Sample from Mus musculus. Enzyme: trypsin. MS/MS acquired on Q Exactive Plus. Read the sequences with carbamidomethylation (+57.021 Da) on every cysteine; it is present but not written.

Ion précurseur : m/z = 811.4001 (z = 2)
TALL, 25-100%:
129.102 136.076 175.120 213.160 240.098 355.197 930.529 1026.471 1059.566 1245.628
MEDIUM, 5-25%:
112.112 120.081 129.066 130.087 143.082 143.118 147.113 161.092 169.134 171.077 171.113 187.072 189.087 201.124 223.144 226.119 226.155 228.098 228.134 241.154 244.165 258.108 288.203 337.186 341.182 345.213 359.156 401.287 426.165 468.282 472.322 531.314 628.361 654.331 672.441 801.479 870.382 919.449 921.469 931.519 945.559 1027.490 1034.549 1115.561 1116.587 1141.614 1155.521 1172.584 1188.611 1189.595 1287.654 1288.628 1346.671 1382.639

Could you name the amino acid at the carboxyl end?
Arginine, written R.

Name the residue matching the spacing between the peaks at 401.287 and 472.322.
The spacing of 71.035 matches alanine (A), whose residue mass is 71.037.

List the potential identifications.
TSSTGEEEESLAILR
Estimated probability: 99%
Other candidates: none found

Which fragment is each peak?
a2 (161.09), b2-H2O (171.08), y1 (175.12), b2 (189.09), b3-H2O (258.11), y2 (288.20), b4-H2O (359.16), y3 (401.29), y4 (472.32), y6 (672.44), y7 (801.48), y8 (930.53), y9 (1059.57), y10 (1188.61), y11 (1245.63), y12 (1346.67)

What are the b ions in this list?
b2.

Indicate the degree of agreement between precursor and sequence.
m/z calculated: 811.3994. Resulting error: +0.9 ppm.

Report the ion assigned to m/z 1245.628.
m/z 1245.628 = y11; the last 11 residues (GEEEESLAILR), charge 1+.